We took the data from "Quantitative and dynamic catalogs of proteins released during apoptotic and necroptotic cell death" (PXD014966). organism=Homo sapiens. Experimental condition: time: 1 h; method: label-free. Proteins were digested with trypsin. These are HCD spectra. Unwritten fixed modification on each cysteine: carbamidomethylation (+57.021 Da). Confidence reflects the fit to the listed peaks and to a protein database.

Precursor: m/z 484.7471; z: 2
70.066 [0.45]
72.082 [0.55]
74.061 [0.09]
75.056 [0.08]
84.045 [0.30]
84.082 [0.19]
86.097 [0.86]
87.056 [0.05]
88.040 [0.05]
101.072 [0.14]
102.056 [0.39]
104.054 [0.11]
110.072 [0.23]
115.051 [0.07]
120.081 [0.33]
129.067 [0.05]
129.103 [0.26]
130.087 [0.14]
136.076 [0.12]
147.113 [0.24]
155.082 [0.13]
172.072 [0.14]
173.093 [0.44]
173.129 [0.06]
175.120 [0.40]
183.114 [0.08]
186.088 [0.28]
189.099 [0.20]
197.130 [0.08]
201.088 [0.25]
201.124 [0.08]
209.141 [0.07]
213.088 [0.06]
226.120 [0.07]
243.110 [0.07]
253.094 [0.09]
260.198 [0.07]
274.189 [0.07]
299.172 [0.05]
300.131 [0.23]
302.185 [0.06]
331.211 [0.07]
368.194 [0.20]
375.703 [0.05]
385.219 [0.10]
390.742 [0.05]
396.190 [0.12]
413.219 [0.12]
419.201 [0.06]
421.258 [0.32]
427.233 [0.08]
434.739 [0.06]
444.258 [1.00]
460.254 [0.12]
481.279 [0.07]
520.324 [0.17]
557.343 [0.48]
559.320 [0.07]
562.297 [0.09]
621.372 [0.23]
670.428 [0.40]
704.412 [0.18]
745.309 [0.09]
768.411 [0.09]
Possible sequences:
1. AEM[Oxidation]TVFVR - 0.99
Formula: C42H69N11O13S; Theoretical neutral mass: 967.4797 Da; Bond coverage: 6 of 7; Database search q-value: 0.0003; Protein: Heme-binding protein 2 (HEBP2, Q9Y5Z4); Stretches of unproven order: A1-E2
Annotated peaks:
70.066 [0.45] <?>
72.082 [0.55] <Imm-V>
74.061 [0.09] <Imm-T>
75.056 [0.08] <?>
84.045 [0.30] <Imm-E-H2O>
84.082 [0.19] <?>
86.097 [0.86] <?>
87.056 [0.05] <?>
88.040 [0.05] <?>
101.072 [0.14] <?>
102.056 [0.39] <Imm-E>
104.054 [0.11] <Imm-M>
110.072 [0.23] <?>
115.051 [0.07] <?>
120.081 [0.33] <Imm-F>
129.067 [0.05] <?>
129.103 [0.26] <?>
130.087 [0.14] <?>
136.076 [0.12] <?>
147.113 [0.24] <?>
155.082 [0.13] <?>
172.072 [0.14] <?>
173.093 [0.44] <a2>
173.129 [0.06] <?>
175.120 [0.40] <y1>
183.114 [0.08] <?>
186.088 [0.28] <?>
189.099 [0.20] <?>
197.130 [0.08] <?>
201.088 [0.25] <b2>
201.124 [0.08] <?>
209.141 [0.07] <?>
213.088 [0.06] <?>
226.120 [0.07] <?>
243.110 [0.07] <?>
253.094 [0.09] <?>
260.198 [0.07] <?>
274.189 [0.07] <y2>
299.172 [0.05] <?>
300.131 [0.23] <?>
302.185 [0.06] <y5-H2O++>
331.211 [0.07] <?>
368.194 [0.20] <?>
375.703 [0.05] <y6-H2O++>
385.219 [0.10] <?>
390.742 [0.05] <?>
396.190 [0.12] <?>
413.219 [0.12] <?>
419.201 [0.06] <?>
421.258 [0.32] <y3>
427.233 [0.08] <?>
434.739 [0.06] <?>
444.258 [1.00] <?>
460.254 [0.12] <?>
481.279 [0.07] <?>
520.324 [0.17] <y4>
557.343 [0.48] <?>
559.320 [0.07] <?>
562.297 [0.09] <?>
621.372 [0.23] <y5>
670.428 [0.40] <?>
704.412 [0.18] <y6-CH4SO>
745.309 [0.09] <?>
768.411 [0.09] <y6>
Further peaks fit a co-eluting peptide: GGGQIIPTAR (2+), giving 115.051 b2 | 172.072 b3 | 300.131 b4 | 413.219 b5 | 444.258 y4 | 557.343 y5 | 670.428 y6